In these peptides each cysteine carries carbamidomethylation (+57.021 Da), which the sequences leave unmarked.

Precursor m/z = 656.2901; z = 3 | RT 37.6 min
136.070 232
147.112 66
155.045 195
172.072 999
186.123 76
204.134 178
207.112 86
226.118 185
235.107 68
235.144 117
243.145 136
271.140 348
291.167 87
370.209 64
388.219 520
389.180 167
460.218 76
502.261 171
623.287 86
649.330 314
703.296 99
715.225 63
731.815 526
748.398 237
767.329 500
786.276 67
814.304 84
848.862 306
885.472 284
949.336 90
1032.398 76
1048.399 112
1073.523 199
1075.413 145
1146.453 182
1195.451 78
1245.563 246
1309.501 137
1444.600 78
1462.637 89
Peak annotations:
| m/z | ion |
|---|---|
| 147.112 | y1 +K |
| 204.134 | y2 +G |
| 291.167 | y3 +S |
| 388.219 | y4 +P |
| 502.261 | y5 +N |
| 649.330 | y6 +F |
| 748.398 | y7 +V |
| 1073.523 | y10 +GMH |
| 1245.563 | y12 +GD |
| 623.287 | y12++ |
| 703.296 | y13++ +C |
| 1462.637 | y14 +G |
| 731.815 | y14++ |
| 767.329 | y15++ +A |
| 848.862 | y16++ +Y |
| 172.072 | b2 +GN |
| 271.140 | b3 +V |
| 186.123 | y2-H2O |
| 370.209 | y4-H2O |
| 1444.600 | y14-H2O |
| 155.045 | b2-NH3 |
| 243.145 | a3 |
| 207.112 | int. YA-CO |
| 235.107 | int. YA |
Call: GNVYAGCGDGMHVFNPSGK
Confidence: 0.99
Modifications: only the fixed ones
Formula: C83H123N25O27S2
Mass error: +1.2 ppm
Intensity explained: 73%
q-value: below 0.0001
Neutral mass: 1965.848 Da

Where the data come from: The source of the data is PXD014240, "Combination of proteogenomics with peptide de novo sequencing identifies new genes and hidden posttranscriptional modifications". The sample is from Sordaria macrospora. Sample details: strain: R19027 (wild type); genotype: wild type; genome: PRJNA391581; material: mycelium; time: 7 days; medium: BMM liquid medium; method: trypsin digestion, pH 8. The protease used was trypsin.